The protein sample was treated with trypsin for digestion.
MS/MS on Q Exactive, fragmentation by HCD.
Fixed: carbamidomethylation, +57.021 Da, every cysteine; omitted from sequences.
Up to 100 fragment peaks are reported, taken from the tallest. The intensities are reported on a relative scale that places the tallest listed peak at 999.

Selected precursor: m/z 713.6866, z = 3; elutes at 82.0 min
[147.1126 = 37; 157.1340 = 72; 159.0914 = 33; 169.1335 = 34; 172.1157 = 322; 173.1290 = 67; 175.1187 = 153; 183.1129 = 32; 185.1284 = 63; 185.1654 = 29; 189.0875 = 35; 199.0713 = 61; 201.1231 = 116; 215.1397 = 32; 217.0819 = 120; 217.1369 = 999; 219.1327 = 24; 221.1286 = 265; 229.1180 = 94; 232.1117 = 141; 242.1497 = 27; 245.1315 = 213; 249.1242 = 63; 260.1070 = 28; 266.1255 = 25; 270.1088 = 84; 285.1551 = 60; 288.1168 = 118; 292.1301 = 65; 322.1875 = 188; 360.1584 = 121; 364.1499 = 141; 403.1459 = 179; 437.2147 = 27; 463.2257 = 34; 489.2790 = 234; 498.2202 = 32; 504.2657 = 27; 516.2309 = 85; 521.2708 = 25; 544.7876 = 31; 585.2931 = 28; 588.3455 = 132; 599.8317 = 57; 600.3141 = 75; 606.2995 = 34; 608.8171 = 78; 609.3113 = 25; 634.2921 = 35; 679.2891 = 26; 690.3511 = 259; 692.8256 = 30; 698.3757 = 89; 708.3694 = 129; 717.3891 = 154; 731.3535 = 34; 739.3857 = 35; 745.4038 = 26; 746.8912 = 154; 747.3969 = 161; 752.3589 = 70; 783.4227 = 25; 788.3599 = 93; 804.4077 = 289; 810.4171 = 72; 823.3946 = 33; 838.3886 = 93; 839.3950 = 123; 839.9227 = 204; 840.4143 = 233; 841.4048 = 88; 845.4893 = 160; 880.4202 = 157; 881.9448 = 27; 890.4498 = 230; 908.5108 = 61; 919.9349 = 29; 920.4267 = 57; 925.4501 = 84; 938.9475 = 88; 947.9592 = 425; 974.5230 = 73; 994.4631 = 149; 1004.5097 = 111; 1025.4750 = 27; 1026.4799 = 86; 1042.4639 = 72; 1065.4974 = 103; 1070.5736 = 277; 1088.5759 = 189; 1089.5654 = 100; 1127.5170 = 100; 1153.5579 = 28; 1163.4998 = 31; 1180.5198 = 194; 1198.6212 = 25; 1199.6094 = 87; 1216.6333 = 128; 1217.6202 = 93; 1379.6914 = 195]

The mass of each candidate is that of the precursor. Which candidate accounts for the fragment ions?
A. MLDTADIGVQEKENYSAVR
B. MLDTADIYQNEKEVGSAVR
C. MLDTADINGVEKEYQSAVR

(B)
Ion matches (b and y): 12 for A, 20 for B and 11 for C.

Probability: 0.99
Explained peaks: 175.12 (y1); 189.09 (internal-DT-CO); 199.07 (internal-DT-H2O); 201.12 (internal-LD-CO); 217.08 (internal-DT); 217.14 (a2); 229.12 (internal-LD); 245.13 (b2); 270.11 (internal-DTA-H2O); 288.12 (internal-DTA); 292.13 (internal-YQ); 360.16 (b3); 403.15 (internal-DTAD); 489.28 (y5); 544.79 (y10++); 588.35 (y6); 608.82 (y11++); 690.35 (y12++); 717.39 (y7); 746.89 (y13++); 747.40 (y13++ isotope); 804.41 (y14++); 839.92 (y15++); 845.49 (y8); 890.45 (y16++); 938.95 (y17-H2O++); 947.96 (y17++); 974.52 (y9); 1004.51 (y18++); 1088.58 (y10); 1198.62 (y11-H2O); 1199.61 (y11-NH3); 1216.63 (y11); 1379.69 (y12)